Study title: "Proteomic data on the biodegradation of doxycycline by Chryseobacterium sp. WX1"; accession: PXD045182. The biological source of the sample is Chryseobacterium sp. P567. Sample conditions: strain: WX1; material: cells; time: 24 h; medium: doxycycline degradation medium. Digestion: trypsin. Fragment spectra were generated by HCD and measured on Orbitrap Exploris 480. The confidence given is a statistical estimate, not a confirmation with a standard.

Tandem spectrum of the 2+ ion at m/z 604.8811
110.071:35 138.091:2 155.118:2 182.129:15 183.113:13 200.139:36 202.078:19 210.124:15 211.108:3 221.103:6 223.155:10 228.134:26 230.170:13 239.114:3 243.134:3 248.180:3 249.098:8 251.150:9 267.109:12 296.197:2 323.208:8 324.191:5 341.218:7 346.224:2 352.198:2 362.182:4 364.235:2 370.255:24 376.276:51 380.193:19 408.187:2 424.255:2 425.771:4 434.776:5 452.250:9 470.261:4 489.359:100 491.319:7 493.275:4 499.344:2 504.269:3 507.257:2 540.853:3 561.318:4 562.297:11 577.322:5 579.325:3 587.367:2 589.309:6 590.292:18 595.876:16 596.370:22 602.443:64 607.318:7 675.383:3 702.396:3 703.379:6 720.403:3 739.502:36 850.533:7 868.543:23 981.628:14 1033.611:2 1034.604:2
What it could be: {"QVIEHIIK[TMT6plex]": "99%"}
Modified residues: a TMT 6/10/11-plex tag on K8
Formula: C53[13C]4H98N13[15N]O14
Precursor mass error: -1.2 ppm
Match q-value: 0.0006
Observed mass: 1207.748 Da
Ion assignments:
110.071 35 imm(H)
138.091 2 n/a
155.118 2 n/a
182.129 15 n/a
183.113 13 n/a
200.139 36 a2+
202.078 19 n/a
210.124 15 b2-H2O+
211.108 3 b2-NH3+
221.103 6 n/a
223.155 10 internal HI-CO
228.134 26 b2+
230.170 13 intact tag
239.114 3 internal EH-CO
243.134 3 internal IE
248.180 3 n/a
249.098 8 internal EH-H2O
251.150 9 internal HI
267.109 12 internal EH
296.197 2 n/a
323.208 8 b3-H2O+
324.191 5 b3-NH3+
341.218 7 b3+
346.224 2 n/a
352.198 2 n/a
362.182 4 internal IEH-H2O
364.235 2 internal HII
370.255 24 y4++
376.276 51 y1+
380.193 19 internal IEH
408.187 2 n/a
424.255 2 n/a
425.771 4 y5-H2O++
434.776 5 y5++
452.250 9 b4-H2O+
470.261 4 b4+
489.359 100 y2+
491.319 7 y6++
493.275 4 internal IEHI
499.344 2 n/a
504.269 3 n/a
507.257 2 n/a
540.853 3 y7++
561.318 4 n/a
562.297 11 n/a
577.322 5 n/a
579.325 3 a5+
587.367 2 n/a
589.309 6 b5-H2O+
590.292 18 b5-NH3+
595.876 16 p-H2O++
596.370 22 p-NH3++
602.443 64 y3+
607.318 7 b5+
675.383 3 n/a
702.396 3 b6-H2O+
703.379 6 b6-NH3+
720.403 3 b6+
739.502 36 y4+
850.533 7 y5-H2O+
868.543 23 y5+
981.628 14 y6+
1033.611 2 n/a
1034.604 2 n/a